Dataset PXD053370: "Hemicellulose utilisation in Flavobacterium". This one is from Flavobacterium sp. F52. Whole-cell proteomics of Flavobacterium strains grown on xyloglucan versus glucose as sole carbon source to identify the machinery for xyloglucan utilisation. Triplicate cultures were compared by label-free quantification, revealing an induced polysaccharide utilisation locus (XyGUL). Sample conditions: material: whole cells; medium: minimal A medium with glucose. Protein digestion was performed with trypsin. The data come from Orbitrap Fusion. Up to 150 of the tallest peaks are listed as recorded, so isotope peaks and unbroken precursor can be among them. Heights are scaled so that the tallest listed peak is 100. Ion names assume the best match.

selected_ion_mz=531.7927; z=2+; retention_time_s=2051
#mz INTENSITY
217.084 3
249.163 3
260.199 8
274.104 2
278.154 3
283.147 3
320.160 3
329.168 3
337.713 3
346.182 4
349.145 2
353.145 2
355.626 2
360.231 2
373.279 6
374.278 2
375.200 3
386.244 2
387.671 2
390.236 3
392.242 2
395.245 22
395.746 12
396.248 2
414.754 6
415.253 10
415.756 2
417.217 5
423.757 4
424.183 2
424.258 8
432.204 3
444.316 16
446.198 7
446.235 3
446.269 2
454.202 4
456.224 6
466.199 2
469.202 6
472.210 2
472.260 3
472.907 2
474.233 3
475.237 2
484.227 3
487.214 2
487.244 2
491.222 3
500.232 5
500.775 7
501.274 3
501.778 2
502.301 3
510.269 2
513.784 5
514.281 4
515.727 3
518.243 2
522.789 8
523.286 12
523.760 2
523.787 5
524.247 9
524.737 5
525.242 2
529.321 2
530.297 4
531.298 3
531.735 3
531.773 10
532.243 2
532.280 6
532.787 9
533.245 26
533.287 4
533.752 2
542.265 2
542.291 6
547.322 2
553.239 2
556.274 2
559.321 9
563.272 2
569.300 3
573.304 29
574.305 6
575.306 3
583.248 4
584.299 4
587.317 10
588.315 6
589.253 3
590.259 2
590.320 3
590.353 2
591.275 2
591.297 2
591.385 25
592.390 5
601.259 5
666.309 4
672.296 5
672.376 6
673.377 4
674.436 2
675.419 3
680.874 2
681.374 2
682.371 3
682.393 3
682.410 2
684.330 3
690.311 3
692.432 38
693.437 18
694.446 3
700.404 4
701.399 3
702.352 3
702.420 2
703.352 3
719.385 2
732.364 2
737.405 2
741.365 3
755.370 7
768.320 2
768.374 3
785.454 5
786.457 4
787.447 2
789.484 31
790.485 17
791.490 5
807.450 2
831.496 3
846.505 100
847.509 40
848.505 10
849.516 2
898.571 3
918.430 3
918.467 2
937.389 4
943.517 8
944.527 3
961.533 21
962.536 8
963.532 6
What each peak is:
260.199 y2
373.279 y3
444.316 y4
591.385 y5
692.432 y6
789.484 y7
395.245 y7 2+
846.505 y8
423.757 y8 2+
961.533 y9
217.084 b2
274.104 b3
472.210 b5
690.311 b7
337.713 y6-H2O 2+
386.244 y7-H2O 2+
414.754 y8-H2O 2+
943.517 y9-H2O
472.260 y9-H2O 2+
353.145 b4-H2O
601.259 b6-H2O
672.296 b7-H2O
522.789 p-H2O 2+
523.286 p-NH3 2+
320.160 internal TFA
530.297 internal PTFAI
395.746 y7 2+ iso1
396.248 y7 2+ iso2
523.787 p-NH3 2+ iso1
592.390 y5 iso1
693.437 y6 iso1
694.446 y6 iso2
790.485 y7 iso1
791.490 y7 iso2
847.509 y8 iso1
848.505 y8 iso2
849.516 y8 iso3
944.527 y9-H2O iso1
962.536 y9 iso1
963.532 y9 iso2
Assignment: TDGPTFAILK - secure
Mods: none
Formula: C49H79N11O15
Calculated monoisotopic mass: 1061.5757 Da
Error: -4.6 ppm
Share of listed intensity explained: 53%
Backbone bonds with an ion: 8 of 9
Protein: Bifunctional purine biosynthesis protein PurH (purH, A0A444W3M2)
Location: 260-269
Precursor neutral mass: 1061.571 Da
Order taken from the database: L9-K10